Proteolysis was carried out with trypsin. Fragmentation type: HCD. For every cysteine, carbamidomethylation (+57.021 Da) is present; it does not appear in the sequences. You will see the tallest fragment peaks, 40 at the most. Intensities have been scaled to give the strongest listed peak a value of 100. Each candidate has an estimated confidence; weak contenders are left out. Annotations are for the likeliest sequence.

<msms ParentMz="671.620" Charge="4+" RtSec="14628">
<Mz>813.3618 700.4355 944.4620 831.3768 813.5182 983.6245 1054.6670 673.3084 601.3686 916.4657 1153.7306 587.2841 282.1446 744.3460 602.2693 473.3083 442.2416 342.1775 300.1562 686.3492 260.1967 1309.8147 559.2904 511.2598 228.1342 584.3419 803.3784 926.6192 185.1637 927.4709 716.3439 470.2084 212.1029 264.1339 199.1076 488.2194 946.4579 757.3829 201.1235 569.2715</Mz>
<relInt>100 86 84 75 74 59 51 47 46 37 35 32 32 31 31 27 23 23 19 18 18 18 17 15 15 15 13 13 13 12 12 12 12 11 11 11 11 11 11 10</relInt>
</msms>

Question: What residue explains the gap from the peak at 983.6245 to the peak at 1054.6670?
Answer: Measured gap 71.0425 versus residue mass 71.0371: a match to alanine (A).

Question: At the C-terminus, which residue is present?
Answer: K, that is, lysine.

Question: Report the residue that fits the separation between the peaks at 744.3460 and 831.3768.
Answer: The residue mass of serine (S) is 87.0320, which matches the gap of 87.0308.

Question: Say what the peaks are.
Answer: 260.1967 [y2 +LK]; 473.3083 [y4 +NV]; 601.3686 [y5 +Q]; 700.4355 [y6 +V]; 813.5182 [y7 +L]; 983.6245 [y9 +GI]; 1054.6670 [y10 +A]; 1153.7306 [y11 +V]; 1309.8147 [y13 +GV]; 442.2416 [b4]; 602.2693 [b5 +C]; 673.3084 [b6 +A]; 744.3460 [b7 +A]; 831.3768 [b8 +S]; 944.4620 [b9 +L]; 716.3439 [b14++]; 584.3419 [y5-NH3]; 813.3618 [b8-H2O]; 927.4709 [b19-NH3++]; 803.3784 [a8]; 916.4657 [a9]; 199.1076 [int. PT]; 201.1235 [int. SL]; 228.1342 [int. VQ]; 282.1446 [int. PTT-H2O]; 300.1562 [int. PTT]; 342.1775 [int. VQN]; 488.2194 [int. PTTMG]; 587.2841 [int. PTTMGV]

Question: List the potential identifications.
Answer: REGVCAASLPTTMGVVAGILVQNVLK (99%)